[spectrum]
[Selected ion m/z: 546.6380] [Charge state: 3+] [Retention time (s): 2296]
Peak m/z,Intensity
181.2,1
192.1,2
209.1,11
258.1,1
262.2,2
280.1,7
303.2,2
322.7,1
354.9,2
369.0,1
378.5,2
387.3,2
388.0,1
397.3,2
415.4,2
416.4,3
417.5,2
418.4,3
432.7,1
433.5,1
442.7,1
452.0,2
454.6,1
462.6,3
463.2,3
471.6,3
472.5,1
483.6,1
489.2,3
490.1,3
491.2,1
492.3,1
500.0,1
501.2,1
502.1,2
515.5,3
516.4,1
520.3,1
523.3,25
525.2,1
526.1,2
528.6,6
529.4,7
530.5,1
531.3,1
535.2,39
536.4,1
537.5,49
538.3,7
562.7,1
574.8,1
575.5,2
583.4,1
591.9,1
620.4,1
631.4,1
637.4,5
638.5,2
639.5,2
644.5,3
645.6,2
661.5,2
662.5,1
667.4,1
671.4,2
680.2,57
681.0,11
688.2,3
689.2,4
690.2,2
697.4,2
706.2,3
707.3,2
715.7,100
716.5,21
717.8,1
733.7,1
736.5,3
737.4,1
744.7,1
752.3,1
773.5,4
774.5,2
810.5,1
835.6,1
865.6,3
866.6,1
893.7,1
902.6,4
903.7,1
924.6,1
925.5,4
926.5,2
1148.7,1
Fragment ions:
416.4 → y_3
515.5 → y_4
644.5 → y_5
773.5 → y_6
387.3 → y_6 2+
902.6 → y_7
452.0 → y_7 2+
680.2 → y_11 2+
715.7 → y_12 2+
523.3 → y_13 3+
280.1 → b_3
637.4 → b_6
736.5 → b_7
865.6 → b_8
209.1 → b_2 or y_3 2+
516.4 → y_4 isotope
638.5 → b_6 isotope
645.6 → y_5 isotope
737.4 → b_7 isotope
774.5 → y_6 isotope
866.6 → b_8 isotope
903.7 → y_7 isotope
ID: AHAPIFVEEEVIKR 0.99
PTMs: none; Molecular formula: C75H120N20O21; Mass error: -0.9 ppm; Bonds covered: 9 of 13; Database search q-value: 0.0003

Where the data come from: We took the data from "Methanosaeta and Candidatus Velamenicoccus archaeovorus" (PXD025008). The sample: run type: fraction series; organism: Methanosaeta and Candidatus Velamenicoccus archaeovorus (enrichment culture); material: cells; medium: methanogenic medium with limonene as carbon source; fraction: gel slice 10. The digest was prepared with trypsin. Instrument: LTQ Orbitrap Velos; fragmentation: CID. Fragments were measured at unit resolution, so match them within 0.5 m/z.